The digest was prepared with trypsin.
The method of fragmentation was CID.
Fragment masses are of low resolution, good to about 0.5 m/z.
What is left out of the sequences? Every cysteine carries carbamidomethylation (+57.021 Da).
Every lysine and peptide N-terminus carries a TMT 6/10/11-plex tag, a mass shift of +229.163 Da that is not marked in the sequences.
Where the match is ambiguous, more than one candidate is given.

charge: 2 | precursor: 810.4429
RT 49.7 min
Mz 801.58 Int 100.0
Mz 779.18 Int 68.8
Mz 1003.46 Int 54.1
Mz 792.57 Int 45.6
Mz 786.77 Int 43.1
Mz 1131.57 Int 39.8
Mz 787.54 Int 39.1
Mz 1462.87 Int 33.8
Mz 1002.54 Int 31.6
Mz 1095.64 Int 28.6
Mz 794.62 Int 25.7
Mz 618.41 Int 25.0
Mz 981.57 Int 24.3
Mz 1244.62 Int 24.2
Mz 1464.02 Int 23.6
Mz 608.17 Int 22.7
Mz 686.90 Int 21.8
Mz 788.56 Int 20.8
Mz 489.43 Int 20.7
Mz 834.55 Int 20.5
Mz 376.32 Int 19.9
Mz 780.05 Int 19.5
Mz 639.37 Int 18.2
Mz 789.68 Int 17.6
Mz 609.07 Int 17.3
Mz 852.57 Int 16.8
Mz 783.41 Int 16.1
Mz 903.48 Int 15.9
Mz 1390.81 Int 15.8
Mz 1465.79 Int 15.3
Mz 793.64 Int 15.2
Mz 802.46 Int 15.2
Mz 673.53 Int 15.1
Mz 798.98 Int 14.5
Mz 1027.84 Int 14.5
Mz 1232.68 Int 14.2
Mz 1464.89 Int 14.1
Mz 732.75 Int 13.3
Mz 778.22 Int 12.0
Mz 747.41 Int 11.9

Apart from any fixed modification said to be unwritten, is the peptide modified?
No, nothing to report.

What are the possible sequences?
- GTHNFSEELK (confidence 99%)

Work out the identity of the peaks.
y1: 376.32
y2: 489.43
y3: 618.41
b4: 639.37
y4: 747.41
precursor-H2O++: 801.58
y5: 834.55
y6: 981.57
b7: 1002.54
y7: 1095.64
b8: 1131.57
y8: 1232.68
b9: 1244.62

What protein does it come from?
Interleukin-1 receptor-associated kinase 1 (IRAK1, P51617), residues 208 to 217.

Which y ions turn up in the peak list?
y1, y2, y3, y4, y5, y6, y7 and y8.

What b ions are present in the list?
b4, b7, b8 and b9.